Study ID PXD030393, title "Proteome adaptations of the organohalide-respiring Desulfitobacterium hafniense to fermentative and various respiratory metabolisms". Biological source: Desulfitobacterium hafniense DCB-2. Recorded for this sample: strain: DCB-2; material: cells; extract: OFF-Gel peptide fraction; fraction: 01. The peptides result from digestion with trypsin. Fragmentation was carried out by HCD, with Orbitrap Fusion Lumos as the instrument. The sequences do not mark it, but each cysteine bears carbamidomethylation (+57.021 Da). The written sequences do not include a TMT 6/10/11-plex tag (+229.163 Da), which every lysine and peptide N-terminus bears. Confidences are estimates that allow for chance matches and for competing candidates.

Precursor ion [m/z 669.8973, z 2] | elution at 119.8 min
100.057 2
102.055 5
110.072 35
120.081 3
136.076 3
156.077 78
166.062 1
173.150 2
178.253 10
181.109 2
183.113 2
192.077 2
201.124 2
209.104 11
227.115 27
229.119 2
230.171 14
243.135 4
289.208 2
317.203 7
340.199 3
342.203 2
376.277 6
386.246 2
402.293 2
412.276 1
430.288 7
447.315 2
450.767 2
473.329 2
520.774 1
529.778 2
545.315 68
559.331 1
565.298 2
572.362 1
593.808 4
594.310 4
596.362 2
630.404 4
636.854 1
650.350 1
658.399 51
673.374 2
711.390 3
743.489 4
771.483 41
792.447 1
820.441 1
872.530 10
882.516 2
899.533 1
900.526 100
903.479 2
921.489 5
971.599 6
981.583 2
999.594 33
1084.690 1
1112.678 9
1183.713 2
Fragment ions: Imm-E (102.055), Imm-H (110.072), y1 (156.077), int. LD-CO (201.124), y2-H2O (209.104), y2 (227.115), int. LD (229.119), cleaved tag (230.171), int. LE (243.135), a1 (289.208), b1 (317.203), y3 (340.199), int. LDI (342.203), a2 (402.293), b2-H2O (412.276), b2 (430.288), b3 (545.315), a4 (630.404), b4 (658.399), a5 (743.489), b5 (771.483), a6 (872.530), b6-H2O (882.516), b6 (900.526), a7 (971.599), b7-H2O (981.583), b7 (999.594), a8 (1084.690), b8 (1112.678), b9 (1183.713)
Interpretation: SLDILEVLAH
P(correct): 99%
Mods: only the fixed ones
Elemental formula: C58[13C]4H104N13[15N]O18
Calculated mass: 1337.7758 Da
From protein: Glycerol operon regulatory protein (Dhaf_4386, B8FVI9)
Residues: 12-21
Residues whose order the peaks leave open: none